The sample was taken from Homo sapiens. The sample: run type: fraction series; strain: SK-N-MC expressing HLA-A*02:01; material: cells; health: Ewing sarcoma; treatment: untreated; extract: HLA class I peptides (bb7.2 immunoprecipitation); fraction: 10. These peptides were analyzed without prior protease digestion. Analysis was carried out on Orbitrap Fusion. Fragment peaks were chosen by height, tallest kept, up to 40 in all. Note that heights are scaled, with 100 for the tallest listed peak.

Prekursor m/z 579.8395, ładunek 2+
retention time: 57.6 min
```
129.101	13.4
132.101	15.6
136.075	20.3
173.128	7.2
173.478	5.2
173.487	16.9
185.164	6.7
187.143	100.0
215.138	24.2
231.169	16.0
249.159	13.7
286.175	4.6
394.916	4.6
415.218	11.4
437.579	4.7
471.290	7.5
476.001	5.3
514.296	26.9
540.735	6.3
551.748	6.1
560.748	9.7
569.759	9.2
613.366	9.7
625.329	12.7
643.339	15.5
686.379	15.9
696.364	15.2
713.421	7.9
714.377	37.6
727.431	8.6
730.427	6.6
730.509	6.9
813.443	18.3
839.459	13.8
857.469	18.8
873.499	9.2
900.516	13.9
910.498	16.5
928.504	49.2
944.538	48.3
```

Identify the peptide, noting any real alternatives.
{"TLAEKLGGSAVI": "99%"}

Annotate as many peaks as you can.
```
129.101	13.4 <?>
132.101	15.6 <y1>
136.075	20.3 <?>
173.128	7.2 <?>
173.478	5.2 <?>
173.487	16.9 <?>
185.164	6.7 <?>
187.143	100.0 <a2>
215.138	24.2 <b2>
231.169	16.0 <y2>
249.159	13.7 <?>
286.175	4.6 <b3>
394.916	4.6 <?>
415.218	11.4 <b4>
437.579	4.7 <?>
471.290	7.5 <?>
476.001	5.3 <?>
514.296	26.9 <b11++>
540.735	6.3 <?>
551.748	6.1 <?>
560.748	9.7 <?>
569.759	9.2 <?>
613.366	9.7 <?>
625.329	12.7 <?>
643.339	15.5 <?>
686.379	15.9 <?>
696.364	15.2 <?>
713.421	7.9 <b7>
714.377	37.6 <?>
727.431	8.6 <y8-NH3>
730.427	6.6 <?>
730.509	6.9 <?>
813.443	18.3 <?>
839.459	13.8 <b9-H2O>
857.469	18.8 <b9>
873.499	9.2 <y9>
900.516	13.9 <a10>
910.498	16.5 <b10-H2O>
928.504	49.2 <b10>
944.538	48.3 <y10>
```

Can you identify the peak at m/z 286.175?
The peak at m/z 286.175 is assigned to b3, which represents the first 3 residues (TLA), charge 1+.

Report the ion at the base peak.
You are looking at a2 at m/z 187.143, which corresponds to the first 2 residues (TL), charge 1+, minus CO.